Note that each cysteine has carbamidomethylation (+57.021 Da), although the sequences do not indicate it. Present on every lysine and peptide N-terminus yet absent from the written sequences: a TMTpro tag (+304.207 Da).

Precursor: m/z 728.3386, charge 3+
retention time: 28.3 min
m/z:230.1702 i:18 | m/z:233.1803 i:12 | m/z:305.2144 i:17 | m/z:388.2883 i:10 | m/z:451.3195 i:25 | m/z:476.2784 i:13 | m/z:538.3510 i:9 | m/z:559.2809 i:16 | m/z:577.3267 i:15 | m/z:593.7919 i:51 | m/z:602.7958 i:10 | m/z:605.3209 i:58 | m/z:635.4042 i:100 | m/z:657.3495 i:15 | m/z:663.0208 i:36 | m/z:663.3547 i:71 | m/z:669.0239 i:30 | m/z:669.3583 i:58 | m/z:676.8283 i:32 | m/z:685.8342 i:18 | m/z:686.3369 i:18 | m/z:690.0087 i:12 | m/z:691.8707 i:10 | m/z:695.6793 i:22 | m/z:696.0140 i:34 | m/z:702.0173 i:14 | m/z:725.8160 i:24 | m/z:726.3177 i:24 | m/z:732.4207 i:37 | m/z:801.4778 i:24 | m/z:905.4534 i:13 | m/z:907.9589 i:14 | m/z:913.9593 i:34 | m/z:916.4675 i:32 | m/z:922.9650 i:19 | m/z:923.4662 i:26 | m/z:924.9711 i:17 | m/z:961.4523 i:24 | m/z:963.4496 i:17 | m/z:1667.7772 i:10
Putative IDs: {"GNEPGSDRS[+79.9663]PS[+79.9663]PSK": "99%"}
Mods: phosphorylation on S9 and phosphorylation on S11; Chemical formula: C72[13C]14H143N21[15N]4O36P2; Calculated monoisotopic mass: 2181.9954 Da; Bonds covered: 7 of 13; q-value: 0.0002; From protein: Regulation of nuclear pre-mRNA domain-containing protein 2 (RPRD2, Q5VT52); Protein positions: 920-933; Organism: Homo sapiens
Peak annotations: tag ion at 305.2144 | y1 at 451.3195 | b2 at 476.2784 | y2 at 538.3510 | b8(2+) at 559.2809 | a3 at 577.3267 | b9-H3PO4(2+) at 593.7919 | b3 at 605.3209 | y3 at 635.4042 | precursor-H3PO4(3+) at 695.6793 | precursor-H3PO4(3+) 13C at 696.0140 | b11-H3PO4(2+) at 725.8160 | b11-H3PO4(2+) 13C at 726.3177 | y5-H3PO4 at 801.4778 | b7 at 961.4523

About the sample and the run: The sample under study is from Homo sapiens. Recorded for this sample: strain: HEC-50B; material: cells; time: 12 days culture; extract: phosphopeptides (Fe-NTA enrichment); mixed conditions: wild type and MAPK14 knockout, 2D monolayer and 3D spheroid; fraction: 4. Enzymatic digestion was performed using trypsin. How were the spectra acquired? On Orbitrap Exploris 480, using HCD.